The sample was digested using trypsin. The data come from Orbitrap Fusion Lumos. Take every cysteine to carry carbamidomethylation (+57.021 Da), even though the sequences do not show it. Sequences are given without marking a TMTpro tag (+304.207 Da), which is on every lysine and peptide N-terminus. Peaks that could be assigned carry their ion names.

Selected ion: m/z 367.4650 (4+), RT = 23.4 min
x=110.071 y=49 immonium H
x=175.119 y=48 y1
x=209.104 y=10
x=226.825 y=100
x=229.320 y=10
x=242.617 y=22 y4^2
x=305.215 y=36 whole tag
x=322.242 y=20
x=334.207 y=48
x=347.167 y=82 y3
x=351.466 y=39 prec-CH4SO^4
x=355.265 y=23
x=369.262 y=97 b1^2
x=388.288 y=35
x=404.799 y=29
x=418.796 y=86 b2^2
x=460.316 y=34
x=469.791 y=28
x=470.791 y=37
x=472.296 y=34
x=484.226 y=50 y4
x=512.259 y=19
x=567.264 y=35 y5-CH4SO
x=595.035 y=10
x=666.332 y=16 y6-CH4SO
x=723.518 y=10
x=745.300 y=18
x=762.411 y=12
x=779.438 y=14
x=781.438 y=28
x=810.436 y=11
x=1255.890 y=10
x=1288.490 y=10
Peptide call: KVM[+15.9949]HGDR
ID confidence: 0.99
Alternative assignments: none close
Mods: oxidation on M3
Molecular formula: C50[13C]14H109N15[15N]4O17S
Calculated mass: 1465.8321 Da
Share of listed intensity explained: 50%
Backbone bonds with an ion: 5 of 6
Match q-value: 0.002